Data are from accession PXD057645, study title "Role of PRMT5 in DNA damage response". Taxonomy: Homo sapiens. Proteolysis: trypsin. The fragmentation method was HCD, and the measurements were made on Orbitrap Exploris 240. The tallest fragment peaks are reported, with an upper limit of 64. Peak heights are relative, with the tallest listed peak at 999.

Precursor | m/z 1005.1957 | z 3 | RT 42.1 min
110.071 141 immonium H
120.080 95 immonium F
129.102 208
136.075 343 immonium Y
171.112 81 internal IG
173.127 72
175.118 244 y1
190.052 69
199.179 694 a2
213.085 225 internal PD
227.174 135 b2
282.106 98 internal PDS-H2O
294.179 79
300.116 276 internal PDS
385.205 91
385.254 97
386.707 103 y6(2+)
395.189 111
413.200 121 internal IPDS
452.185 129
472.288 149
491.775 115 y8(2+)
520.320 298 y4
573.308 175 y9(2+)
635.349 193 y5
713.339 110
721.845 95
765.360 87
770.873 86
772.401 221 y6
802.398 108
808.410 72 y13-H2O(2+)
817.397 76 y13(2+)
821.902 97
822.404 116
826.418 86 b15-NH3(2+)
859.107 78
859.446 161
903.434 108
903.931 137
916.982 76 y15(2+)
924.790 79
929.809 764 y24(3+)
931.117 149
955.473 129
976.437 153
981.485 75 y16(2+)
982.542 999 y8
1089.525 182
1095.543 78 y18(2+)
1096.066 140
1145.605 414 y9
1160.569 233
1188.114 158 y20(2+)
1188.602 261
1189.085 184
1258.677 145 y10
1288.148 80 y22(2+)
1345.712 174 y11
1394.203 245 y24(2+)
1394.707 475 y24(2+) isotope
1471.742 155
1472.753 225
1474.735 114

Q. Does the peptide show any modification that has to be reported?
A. Yes, the following: carbamidomethylation on C14.

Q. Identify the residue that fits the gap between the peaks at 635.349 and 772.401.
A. The two peaks differ by 137.052; this matches histidine (H), residue mass 137.059.

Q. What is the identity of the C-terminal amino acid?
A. R (arginine).

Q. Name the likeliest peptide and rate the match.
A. {"LIPDSIGKDIEKAC(cam)QSIYPLHDVFVR": 0.99}